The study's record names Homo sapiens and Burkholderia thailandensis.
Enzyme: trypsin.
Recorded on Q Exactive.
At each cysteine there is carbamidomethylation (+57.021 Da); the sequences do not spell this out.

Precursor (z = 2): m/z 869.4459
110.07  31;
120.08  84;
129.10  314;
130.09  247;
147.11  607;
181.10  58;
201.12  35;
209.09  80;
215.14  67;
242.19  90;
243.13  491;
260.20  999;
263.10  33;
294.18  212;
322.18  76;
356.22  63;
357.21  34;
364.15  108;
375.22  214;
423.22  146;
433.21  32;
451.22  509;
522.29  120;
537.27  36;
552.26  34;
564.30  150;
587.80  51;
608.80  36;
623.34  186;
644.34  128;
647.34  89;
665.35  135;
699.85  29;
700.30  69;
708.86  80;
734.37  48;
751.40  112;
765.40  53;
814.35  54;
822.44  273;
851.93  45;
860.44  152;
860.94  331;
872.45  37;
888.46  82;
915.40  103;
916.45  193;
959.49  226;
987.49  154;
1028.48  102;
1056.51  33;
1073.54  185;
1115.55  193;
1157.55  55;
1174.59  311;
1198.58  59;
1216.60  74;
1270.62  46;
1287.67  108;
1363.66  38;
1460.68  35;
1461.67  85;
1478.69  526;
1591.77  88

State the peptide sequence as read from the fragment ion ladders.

Neutral precursor mass: 1736.877 Da, from m/z 869.4459 at charge 2+.

Reading from the C-terminal end, the y series starts at water plus a proton (19.018):
y1 147.11: +128.09 = K
y2 260.20: +113.09 = L/I
y3 375.22: +115.02 = D
y4 522.29: +147.07 = F
y5 623.34: +101.05 = T
y6 751.40: +128.06 = Q
y7 822.44: +71.04 = A
y8 959.49: +137.05 = H
y9 1073.54: +114.05 = N
y10 1174.59: +101.05 = T
y11 1287.67: +113.08 = L/I
End of the y ladder to MH+: 450.21 = a stretch that the mass alone does not identify

b ladder, read from the N-terminal end, beginning with a proton (1.007):
b2 209.09: +208.08 = a gap that could be A + H
b3 322.18: +113.09 = L/I
b4 451.22: +129.04 = E
b5 564.30: +113.08 = L/I
b6 665.35: +101.05 = T
b8 916.45: +251.10 = a gap that could be H + N
b9 987.49: +71.04 = A
b10 1115.55: +128.06 = Q
b11 1216.60: +101.05 = T
b12 1363.66: +147.06 = F
b13 1478.69: +115.03 = D
b14 1591.77: +113.08 = L/I
Delta mass, final b ion to full peptide (MH+ minus water): 128.10 = K

Sequence with mass gaps: [208.08 Da]LELTNHAQTFDLK. Each L may be isoleucine.

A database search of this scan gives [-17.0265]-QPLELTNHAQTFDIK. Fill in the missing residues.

208.08 Da is [-17.0265]-QP, whose residues add up to 208.085.
Calculated mass 1736.873 Da; observed 1736.877 Da.

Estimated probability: 99%
Peak annotations:
ion	m/z
imm(H)	110.07
imm(F)	120.08
y1-H2O	129.10
y1-NH3	130.09
y1	147.11
a2	181.10
b2	209.09
int LT	215.14
y2-H2O	242.19
int LE	243.13
y2	260.20
int FD	263.10
a3	294.18
b3	322.18
int LEL	356.22
y3-H2O	357.21
int TFD	364.15
y3	375.22
a4	423.22
b4-H2O	433.21
b4	451.22
y4	522.29
y9²⁺	537.27
b5	564.30
y10²⁺	587.80
b11²⁺	608.80
y5	623.34
y11²⁺	644.34
b6-H2O	647.34
b6	665.35
y12-H2O²⁺	699.85
y12²⁺	708.86
y6-NH3	734.37
y6	751.40
y13²⁺	765.40
y7	822.44
precursor-H2O²⁺	860.44
precursor-NH3²⁺	860.94
a8	888.46
b8	916.45
y8	959.49
b9	987.49
y9-NH3	1056.51
y9	1073.54
b10	1115.55
y10	1174.59
b11-H2O	1198.58
b11	1216.60
y11	1287.67
b12	1363.66
b13-H2O	1460.68
b13-NH3	1461.67
b13	1478.69
b14	1591.77